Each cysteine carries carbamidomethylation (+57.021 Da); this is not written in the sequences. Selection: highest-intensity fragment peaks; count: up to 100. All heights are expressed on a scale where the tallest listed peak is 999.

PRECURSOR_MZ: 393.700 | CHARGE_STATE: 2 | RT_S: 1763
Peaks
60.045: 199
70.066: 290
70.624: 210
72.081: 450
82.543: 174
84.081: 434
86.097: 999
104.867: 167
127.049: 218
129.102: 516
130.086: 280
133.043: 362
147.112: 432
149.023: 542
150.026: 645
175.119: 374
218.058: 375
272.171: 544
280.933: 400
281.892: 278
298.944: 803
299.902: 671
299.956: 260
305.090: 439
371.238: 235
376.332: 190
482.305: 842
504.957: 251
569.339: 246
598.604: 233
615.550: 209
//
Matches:
1. CGSPLPR, probability 98%
Theoretical neutral mass: 785.3854 Da; Bond coverage: 4 of 6; Precursor neutral mass: 785.385 Da
Marked peaks: 60.05 immonium S | 70.07 immonium P | 86.10 immonium L/I | 133.04 a1 | 175.12 y1 | 218.06 b2 | 272.17 y2 | 305.09 b3 | 482.31 y4 | 569.34 y5

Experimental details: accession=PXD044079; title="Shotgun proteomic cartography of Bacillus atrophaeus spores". The analysed material came from Bacillus atrophaeus ATCC 9372. The sample: strain: ATCC 9372; material: spores; extract: SDS-PAGE single band, trypsin digest. Proteolysis was carried out with trypsin. Instrument used: Q Exactive HF.